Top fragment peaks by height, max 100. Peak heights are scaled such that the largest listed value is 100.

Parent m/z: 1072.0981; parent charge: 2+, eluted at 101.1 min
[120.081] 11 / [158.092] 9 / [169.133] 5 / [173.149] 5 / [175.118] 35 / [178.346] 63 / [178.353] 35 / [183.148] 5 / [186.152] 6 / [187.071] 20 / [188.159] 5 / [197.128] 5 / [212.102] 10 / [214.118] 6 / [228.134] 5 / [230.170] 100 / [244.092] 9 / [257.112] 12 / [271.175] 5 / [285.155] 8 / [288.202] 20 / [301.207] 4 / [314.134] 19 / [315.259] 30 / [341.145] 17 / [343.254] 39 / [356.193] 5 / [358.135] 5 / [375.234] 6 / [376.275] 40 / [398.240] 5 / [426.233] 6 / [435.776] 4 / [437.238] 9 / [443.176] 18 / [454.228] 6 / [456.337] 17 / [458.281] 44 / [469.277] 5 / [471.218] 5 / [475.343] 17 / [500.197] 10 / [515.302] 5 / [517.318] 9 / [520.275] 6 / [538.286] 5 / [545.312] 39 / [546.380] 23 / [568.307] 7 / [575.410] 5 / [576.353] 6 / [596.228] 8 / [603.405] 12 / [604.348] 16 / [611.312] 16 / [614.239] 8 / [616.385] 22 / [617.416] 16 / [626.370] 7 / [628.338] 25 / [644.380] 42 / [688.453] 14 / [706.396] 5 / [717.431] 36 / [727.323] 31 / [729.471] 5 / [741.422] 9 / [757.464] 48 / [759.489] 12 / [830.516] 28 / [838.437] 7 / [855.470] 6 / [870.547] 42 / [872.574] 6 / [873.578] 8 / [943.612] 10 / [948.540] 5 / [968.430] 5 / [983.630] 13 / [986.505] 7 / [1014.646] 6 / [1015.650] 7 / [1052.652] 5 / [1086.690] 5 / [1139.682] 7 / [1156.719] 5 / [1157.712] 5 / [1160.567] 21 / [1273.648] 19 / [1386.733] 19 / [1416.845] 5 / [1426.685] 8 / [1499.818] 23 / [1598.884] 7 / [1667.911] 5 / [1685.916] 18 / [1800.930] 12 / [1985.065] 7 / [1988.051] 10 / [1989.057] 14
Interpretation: (+229.16)-LDSVLLLSSMNLPGGELR - 0.99
Monoisotopic mass: 2142.1921 Da
Bond coverage: 13 of 17
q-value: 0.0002
Residues the ladder does not order: P13-E16
Fragment assignments:
175.118: y1
288.202: y2
628.338: y6
741.422: y7
855.470: y8
986.505: y9
1160.567: y11
1273.648: y12
1386.733: y13
1499.818: y14
1598.884: y15
1685.916: y16
1800.930: y17
343.254: b1
458.281: b2
545.312: b3
644.380: b4
757.464: b5
870.547: b6
983.630: b7
158.092: y1-NH3
271.175: y2-NH3
611.312: y6-NH3
838.437: y8-NH3
1667.911: y16-H2O
626.370: b4-H2O
1052.652: b8-H2O
1139.682: b9-H2O
315.259: a1
517.318: a3
616.385: a4
729.471: a5
187.071: int. GE
212.102: int. PGG
228.134: int. NL
244.092: int. GGE
341.145: int. PGGE
454.228: int. PGGEL
230.170: cleaved tag

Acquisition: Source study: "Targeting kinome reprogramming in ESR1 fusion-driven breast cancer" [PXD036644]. The study covers Homo sapiens and Mus musculus. Conditions of this sample: material: patient-derived xenograft tumor; clinical group: ER-positive breast cancer; fraction: 04. Protease used: trypsin. Fragmentation: HCD; instrument: LTQ Orbitrap.